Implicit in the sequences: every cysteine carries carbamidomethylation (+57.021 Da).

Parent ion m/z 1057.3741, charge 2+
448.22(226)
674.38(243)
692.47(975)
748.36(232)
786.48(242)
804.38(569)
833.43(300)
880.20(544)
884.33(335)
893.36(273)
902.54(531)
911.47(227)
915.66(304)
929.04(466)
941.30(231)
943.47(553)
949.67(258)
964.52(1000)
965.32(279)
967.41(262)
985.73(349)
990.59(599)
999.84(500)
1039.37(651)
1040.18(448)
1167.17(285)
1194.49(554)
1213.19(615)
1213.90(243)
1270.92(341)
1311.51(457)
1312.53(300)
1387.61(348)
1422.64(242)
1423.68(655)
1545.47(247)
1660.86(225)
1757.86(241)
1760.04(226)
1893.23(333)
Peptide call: SVAVDSDEDM(ox)FGDS(ph)DDEGK
Probability: 90%
Mods: oxidation on M10 and phosphorylation on S14
Elemental formula: C80H121N20O43PS
Calculated monoisotopic mass: 2112.7355 Da
Mass error: -0.9 ppm
Matched intensity: 29%
Bonds covered: 6 of 18
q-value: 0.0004
Measured neutral mass: 2112.734 Da
Order taken from the database: S1-V2, V4-D7, D9-F11, G12-D15, D16-K19
Assigned peaks:
ion	m/z
y17^2	964.52
y8-H3PO4	804.38
b11-H2O	1194.49
y8	902.54
y16^2	929.04
y11	1311.51
y17-H3PO4^2	915.66
y11 isotope	1312.53
b7	674.38
y4	448.22

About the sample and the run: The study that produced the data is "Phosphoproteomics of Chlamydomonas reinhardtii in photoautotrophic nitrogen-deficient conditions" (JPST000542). Recorded for this sample: organism: Chlamydomonas reinhardtii; material: cells; medium: photoautotrophic, nitrogen-deficient, air with 5% CO2. Protease for the digest: trypsin. The peptides were measured on LTQ Orbitrap. Fragments were measured at unit resolution, so match them within 0.5 m/z.